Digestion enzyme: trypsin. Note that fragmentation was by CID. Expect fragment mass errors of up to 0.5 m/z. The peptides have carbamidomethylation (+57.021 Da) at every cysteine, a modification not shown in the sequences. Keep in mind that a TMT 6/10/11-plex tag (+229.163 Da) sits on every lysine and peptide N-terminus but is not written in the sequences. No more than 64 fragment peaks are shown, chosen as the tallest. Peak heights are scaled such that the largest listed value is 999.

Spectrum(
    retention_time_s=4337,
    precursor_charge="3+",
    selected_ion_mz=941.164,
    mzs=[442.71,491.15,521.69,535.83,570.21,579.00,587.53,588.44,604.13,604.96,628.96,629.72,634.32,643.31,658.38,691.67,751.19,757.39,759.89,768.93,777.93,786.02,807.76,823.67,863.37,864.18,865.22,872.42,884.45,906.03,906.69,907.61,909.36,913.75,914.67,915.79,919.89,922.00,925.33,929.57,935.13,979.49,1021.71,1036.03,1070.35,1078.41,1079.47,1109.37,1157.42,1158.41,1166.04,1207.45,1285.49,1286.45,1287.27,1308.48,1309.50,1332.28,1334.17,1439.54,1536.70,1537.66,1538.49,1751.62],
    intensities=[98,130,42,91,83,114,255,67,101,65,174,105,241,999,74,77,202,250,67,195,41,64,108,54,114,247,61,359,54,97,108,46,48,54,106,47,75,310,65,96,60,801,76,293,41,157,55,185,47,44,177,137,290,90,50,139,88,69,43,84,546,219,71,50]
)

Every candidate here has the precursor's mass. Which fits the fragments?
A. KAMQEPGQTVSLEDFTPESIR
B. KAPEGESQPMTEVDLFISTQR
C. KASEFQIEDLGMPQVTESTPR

Answer: B (KAPEGESQPMTEVDLFISTQR).

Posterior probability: 99%
Fragment ions: b4++ at 442.71, y4+ at 491.15, b6++ at 535.83, y5+ at 604.13, b8++ at 643.31, b2+ at 658.38, b9++ at 691.67, y6+ at 751.19, b10++ at 757.39, y13-H2O++ at 759.89, y13++ at 768.93, b11++ at 807.76, b12-H2O++ at 863.37, y7+ at 864.18, y7+ isotope at 865.22, b12++ at 872.42, b4+ at 884.45, b13++ at 922.00, p-H2O+++ at 935.13, y8+ or b14++ at 979.49, b15++ at 1036.03, b6+ at 1070.35, y9+ at 1078.41, y9+ isotope at 1079.47, b7+ at 1157.42, b17++ at 1166.04, y10+ at 1207.45, b8+ at 1285.49, b8+ isotope at 1286.45, y11+ at 1308.48, y11+ isotope at 1309.50, y12+ at 1439.54, y13+ at 1536.70, y13+ isotope at 1537.66, y15+ at 1751.62